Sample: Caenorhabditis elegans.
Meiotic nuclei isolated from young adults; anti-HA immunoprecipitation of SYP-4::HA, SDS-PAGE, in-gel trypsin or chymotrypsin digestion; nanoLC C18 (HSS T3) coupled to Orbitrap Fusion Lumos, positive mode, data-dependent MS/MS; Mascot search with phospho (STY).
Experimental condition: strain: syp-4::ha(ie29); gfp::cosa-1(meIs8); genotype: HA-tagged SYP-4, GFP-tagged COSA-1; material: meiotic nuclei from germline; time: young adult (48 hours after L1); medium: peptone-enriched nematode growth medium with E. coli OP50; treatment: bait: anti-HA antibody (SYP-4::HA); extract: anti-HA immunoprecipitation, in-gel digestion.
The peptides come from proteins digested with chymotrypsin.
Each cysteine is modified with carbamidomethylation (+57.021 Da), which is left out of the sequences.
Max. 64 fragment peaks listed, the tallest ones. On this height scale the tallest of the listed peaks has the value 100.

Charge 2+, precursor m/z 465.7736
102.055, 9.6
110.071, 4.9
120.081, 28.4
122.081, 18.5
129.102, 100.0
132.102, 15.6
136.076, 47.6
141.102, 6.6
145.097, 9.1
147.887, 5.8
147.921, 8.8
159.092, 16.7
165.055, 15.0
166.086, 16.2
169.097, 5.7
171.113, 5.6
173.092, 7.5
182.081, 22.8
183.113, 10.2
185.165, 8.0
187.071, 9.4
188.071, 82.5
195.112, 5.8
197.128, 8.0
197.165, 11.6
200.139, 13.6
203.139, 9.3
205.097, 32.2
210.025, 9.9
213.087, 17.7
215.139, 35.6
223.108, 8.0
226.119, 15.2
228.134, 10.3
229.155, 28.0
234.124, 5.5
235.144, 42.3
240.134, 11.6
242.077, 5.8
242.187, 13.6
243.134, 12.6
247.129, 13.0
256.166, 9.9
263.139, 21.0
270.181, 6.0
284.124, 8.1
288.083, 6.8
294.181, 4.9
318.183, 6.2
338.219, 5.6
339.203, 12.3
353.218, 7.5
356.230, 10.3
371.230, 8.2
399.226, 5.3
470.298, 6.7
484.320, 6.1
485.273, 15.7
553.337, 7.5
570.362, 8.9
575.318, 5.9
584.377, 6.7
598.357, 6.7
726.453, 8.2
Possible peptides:
  KNLKELW (strong)
Modifications: none; Molecular formula: C44H71N11O11; Bond coverage: 4 of 6; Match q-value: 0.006; Organism: Caenorhabditis elegans; Measured neutral mass: 929.533 Da; Order not fixed by the main ion series: K1-L3
Peak identities:
- immonium E, 102.06
- immonium W, 159.09
- y1, 205.10
- b2-NH3, 226.12
- y2, 318.18
- b3-H2O, 338.22
- b3-NH3, 339.20
- b3, 356.23
- b4, 484.32
- y4, 575.32
- b6, 726.45